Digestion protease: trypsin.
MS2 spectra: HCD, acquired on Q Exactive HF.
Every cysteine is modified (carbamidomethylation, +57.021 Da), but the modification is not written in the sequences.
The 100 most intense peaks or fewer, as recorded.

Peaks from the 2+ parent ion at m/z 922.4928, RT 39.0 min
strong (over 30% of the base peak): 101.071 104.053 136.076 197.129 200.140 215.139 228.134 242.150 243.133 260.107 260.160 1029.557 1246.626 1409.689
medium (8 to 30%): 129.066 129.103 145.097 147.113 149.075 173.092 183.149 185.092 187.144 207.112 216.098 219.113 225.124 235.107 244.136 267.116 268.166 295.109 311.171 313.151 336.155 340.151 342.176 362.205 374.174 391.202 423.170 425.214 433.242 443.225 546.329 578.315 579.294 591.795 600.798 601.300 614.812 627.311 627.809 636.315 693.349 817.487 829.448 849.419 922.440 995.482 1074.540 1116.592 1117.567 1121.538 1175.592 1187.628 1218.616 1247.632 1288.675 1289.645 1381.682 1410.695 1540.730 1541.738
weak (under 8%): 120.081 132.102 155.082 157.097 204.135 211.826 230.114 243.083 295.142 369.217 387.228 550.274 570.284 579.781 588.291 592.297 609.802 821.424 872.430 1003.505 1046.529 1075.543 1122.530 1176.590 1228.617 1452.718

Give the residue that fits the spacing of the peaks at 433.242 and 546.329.
Taking the difference yields 113.087, in agreement with leucine or isoleucine (L/I), residue mass 113.084.

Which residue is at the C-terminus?
Lysine [K].

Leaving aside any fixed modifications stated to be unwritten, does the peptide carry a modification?
No, none to report.

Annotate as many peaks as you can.
147.11	y1+
204.14	y2+
362.21	y4+
433.24	y5+
546.33	y6+
1029.56	y11+
1116.59	y12+
1187.63	y13+
1288.68	y14+
228.13	b2+
342.18	b3+
443.23	b4+
129.10	y1-H2O+
425.21	b4-H2O+
200.14	a2+

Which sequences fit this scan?
* NINTLTASPDGTLIASAGK, probability 99%

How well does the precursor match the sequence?
We calculate m/z 922.4916, so the error is +1.3 ppm.

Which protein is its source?
Small ribosomal subunit protein RACK1 (ASC1, P38011), residues 198 to 216.